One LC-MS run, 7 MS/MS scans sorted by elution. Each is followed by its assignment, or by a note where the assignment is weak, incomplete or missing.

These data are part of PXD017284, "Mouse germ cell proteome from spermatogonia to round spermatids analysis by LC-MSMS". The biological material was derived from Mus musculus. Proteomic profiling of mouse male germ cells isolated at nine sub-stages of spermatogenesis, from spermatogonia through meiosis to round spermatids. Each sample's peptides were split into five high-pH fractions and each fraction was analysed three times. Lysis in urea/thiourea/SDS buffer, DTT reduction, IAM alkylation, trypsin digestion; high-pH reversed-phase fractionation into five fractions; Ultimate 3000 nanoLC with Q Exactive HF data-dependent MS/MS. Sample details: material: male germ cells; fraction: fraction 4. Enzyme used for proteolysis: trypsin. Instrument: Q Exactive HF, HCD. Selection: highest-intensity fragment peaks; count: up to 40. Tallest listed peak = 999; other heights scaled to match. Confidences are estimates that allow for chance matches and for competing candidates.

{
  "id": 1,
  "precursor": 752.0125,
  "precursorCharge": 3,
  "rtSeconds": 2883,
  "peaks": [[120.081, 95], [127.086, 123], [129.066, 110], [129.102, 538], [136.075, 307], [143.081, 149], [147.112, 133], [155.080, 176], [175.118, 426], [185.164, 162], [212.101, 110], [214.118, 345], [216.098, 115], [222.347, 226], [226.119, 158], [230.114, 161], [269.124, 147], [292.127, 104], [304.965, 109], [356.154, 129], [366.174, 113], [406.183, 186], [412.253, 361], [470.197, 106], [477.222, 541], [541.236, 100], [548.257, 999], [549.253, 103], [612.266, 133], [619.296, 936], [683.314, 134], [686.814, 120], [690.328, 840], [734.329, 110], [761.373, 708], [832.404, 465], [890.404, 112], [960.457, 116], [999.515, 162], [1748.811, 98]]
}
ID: GAASSSVSFSPGGGSGGAAAAAAAAC[Carbamidomethyl]R picked at isotope +1 (prob. 90%)
Peaks accounted for:
120.081: Imm-F
127.086: int PG-28
129.066: b2
143.081: int AA
155.080: int PG
175.118: y1
212.101: int PGG
214.118: int AAA
230.114: int AAS
269.124: b4-18
356.154: b5-18
406.183: y3
477.222: y4
548.257: y5
619.296: y6
686.814: y17(2+)
690.328: y7
761.373: y8
832.404: y9
960.457: y11

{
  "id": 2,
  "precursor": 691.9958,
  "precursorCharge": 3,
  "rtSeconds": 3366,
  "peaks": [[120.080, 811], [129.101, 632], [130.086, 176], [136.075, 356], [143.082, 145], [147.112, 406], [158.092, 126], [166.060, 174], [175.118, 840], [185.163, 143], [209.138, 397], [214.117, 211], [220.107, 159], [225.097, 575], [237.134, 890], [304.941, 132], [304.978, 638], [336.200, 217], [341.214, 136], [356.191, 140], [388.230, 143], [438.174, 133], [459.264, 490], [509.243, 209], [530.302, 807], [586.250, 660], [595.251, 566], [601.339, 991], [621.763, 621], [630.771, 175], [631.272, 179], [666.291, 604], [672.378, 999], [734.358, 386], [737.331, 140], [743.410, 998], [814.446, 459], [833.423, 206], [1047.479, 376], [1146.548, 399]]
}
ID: C[Pyro-carbamidomethyl]LAEHGHSLGGSAAAAAAAAAAR (prob. 35%)
Peaks accounted for:
143.082: int AA
158.092: y1-17
175.118: y1
214.117: int AAA
225.097: int HS
388.230: y4
438.174: b8(2+)
459.264: y5
530.302: y6
586.250: b12-18(2+)
595.251: b12(2+)
601.339: y7
621.763: b13-18(2+)
630.771: b13(2+)
631.272: b13(2+) isotope
666.291: b14(2+)
672.378: y8
737.331: b16(2+)
743.410: y9
814.446: y10

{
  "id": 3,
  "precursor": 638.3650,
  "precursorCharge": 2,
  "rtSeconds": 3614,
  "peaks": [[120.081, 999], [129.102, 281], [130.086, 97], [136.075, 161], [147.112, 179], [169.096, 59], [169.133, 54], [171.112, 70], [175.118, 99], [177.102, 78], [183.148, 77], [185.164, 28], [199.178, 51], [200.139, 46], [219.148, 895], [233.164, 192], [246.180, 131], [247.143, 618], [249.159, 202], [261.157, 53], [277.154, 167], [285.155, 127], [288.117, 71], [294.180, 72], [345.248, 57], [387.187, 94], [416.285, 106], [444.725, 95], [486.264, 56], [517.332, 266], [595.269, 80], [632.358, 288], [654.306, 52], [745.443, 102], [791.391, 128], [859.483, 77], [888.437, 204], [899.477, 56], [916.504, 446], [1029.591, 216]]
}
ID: VFIGNLN[Deamidated]TAVVK (prob. 99%)
Peaks accounted for:
120.081: Imm-F
129.102: y1-18
130.086: y1-17
147.112: y1
171.112: int IG
219.148: a2
233.164: int FI-28
246.180: y2
247.143: b2
261.157: int FI
285.155: int IGN
288.117: int N[Deamidated]TA
345.248: y3
387.187: int N[Deamidated]TAV
416.285: y4
517.332: y5
632.358: y6
745.443: y7
859.483: y8
899.477: y9-17
916.504: y9
1029.591: y10

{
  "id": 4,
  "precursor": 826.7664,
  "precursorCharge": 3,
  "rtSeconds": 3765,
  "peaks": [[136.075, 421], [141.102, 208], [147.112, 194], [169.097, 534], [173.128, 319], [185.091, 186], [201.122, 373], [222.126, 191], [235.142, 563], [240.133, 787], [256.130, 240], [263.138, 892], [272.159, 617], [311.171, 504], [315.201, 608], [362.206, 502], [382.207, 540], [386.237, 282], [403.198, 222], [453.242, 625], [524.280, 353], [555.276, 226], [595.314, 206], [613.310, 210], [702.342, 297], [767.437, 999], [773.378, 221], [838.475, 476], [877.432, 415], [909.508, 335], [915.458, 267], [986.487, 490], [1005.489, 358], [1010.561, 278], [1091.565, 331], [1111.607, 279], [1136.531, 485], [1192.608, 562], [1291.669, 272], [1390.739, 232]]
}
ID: LADPSAFAAAAPAAAATTAAPAAAAAPAK (prob. 90%)
Peaks accounted for:
147.112: y1
201.122: y2-17
240.133: int AAP
256.130: int PSA
272.159: a3
311.171: int AAAP
315.201: y3
382.207: int PAAAA
386.237: y4
403.198: int PSAF
453.242: int PAAAAA
555.276: b6
702.342: b7
767.437: y9
773.378: b8
838.475: y10
909.508: y11
915.458: b10
986.487: b11
1010.561: y12
1111.607: y13

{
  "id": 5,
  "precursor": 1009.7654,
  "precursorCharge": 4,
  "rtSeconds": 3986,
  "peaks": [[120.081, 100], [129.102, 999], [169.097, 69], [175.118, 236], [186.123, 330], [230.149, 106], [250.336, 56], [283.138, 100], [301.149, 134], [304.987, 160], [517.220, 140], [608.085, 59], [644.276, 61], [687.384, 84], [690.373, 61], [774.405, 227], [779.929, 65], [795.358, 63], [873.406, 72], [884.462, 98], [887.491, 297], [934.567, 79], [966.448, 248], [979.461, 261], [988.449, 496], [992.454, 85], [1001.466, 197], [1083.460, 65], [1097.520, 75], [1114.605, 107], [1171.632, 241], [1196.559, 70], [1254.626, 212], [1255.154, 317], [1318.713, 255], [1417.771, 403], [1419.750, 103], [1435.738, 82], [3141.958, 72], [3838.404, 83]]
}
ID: GKDTN[Deamidated]GSQFFITTKPTPHLDGHHVVFGQVISGQEVVR picked at isotope +2 (prob. 90%)
Peaks accounted for:
120.081: Imm-F
169.097: b2-17
175.118: y1
186.123: b2
230.149: int TK
283.138: b3-18
301.149: b3
517.220: b5
687.384: y6
774.405: y7
887.491: y8
1083.460: b10
1114.605: y10
1171.632: y11
1196.559: b11
1318.713: y12
1417.771: y13
1419.750: y26(2+)

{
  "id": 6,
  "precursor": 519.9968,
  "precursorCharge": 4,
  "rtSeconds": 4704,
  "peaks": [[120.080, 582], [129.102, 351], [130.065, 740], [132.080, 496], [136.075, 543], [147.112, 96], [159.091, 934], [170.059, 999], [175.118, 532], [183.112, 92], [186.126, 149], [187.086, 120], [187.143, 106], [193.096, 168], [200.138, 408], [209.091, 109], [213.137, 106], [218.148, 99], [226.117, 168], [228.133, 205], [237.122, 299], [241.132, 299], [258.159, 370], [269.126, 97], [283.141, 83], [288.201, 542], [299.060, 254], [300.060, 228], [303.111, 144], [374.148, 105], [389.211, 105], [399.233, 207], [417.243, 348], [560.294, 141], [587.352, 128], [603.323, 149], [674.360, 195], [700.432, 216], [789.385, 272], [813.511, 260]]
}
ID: WVTYFNKPDIDAWELR and an aluminium ion in place of three protons (+23.958 Da), position not fixed by the fragments (prob. 40%)
Peaks accounted for:
120.080: Imm-F
136.075: Imm-Y
159.091: Imm-W
175.118: y1
258.159: a2
288.201: y2
399.233: y3-18
417.243: y3
603.323: y4
674.360: y5

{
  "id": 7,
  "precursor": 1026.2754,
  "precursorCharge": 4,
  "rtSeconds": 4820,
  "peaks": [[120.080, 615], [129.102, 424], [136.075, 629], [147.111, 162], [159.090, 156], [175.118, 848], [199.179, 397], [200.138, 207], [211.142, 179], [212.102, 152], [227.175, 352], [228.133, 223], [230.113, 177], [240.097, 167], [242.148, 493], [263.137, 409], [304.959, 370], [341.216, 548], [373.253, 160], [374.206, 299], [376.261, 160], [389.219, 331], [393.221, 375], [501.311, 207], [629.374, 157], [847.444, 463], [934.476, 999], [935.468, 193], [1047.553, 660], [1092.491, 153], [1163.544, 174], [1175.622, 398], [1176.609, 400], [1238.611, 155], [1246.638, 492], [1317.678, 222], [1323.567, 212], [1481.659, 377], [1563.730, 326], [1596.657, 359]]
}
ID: QQLQEKEELISTLQTQLSQTQAEQAAQLSSMQQVVR picked at isotope +2 (prob. 90%)
Peaks accounted for:
175.118: y1
240.097: b2-17
373.253: y3
501.311: y4
629.374: y5
847.444: y7
934.476: y8
1047.553: y9
1175.622: y10
1246.638: y11
1317.678: y12